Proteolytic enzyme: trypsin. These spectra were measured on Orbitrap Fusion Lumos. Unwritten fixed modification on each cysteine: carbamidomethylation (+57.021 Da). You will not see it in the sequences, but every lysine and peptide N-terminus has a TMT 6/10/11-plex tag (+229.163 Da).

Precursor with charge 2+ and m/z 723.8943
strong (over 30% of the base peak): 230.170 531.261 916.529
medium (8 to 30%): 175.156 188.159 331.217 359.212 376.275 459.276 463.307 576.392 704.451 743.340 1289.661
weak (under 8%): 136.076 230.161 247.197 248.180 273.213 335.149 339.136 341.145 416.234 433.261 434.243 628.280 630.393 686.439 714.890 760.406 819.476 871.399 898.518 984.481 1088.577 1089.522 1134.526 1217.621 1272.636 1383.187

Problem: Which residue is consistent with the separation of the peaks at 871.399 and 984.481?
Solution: The residue mass of leucine or isoleucine (L/I) is 113.084, which matches the gap of 113.082.

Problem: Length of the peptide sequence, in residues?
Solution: The peptide is 9 residues long.

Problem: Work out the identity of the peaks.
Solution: y1 (376.275), y2 (463.307), y3 (576.392), y4 (704.451), y5 (819.476), y6 (916.529), y8 (1088.577), b1 (359.212), b2 (416.234), b3 (531.261), b5 (743.340), b6 (871.399), b7 (984.481), y4-18 (686.439), y6-18 (898.518), a1 (331.217), p-18^2+ (714.890), internal PDQ (341.145), intact tag (230.170)

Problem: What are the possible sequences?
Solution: EGDPDQLSK [0.99]